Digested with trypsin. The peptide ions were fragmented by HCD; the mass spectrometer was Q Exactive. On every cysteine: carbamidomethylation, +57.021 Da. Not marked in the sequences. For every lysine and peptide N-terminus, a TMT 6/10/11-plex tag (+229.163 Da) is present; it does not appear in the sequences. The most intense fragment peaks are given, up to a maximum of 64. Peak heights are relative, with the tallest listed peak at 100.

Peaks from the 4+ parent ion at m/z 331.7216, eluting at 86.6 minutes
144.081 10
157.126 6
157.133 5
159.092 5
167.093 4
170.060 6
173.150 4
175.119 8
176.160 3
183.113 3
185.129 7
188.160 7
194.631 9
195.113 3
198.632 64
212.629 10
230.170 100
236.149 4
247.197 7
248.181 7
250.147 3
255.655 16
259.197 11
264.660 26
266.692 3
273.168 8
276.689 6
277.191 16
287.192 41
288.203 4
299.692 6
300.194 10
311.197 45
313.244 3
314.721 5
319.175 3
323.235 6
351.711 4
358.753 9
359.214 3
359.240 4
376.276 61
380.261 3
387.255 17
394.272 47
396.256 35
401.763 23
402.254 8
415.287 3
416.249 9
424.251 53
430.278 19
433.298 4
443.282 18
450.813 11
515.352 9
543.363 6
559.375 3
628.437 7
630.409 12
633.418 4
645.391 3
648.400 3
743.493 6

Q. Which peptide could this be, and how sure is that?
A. GHIAALRK, confident

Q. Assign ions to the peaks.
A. 376.276 y1; 266.692 y2^2; 323.235 y3^2; 358.753 y4^2; 394.272 y5^2; 450.813 y6^2; 287.192 b1; 424.251 b2; 212.629 b2^2; 515.352 y2-17; 628.437 y3-17; 314.721 y3-17^2; 259.197 a1; 396.256 a2; 230.170 whole tag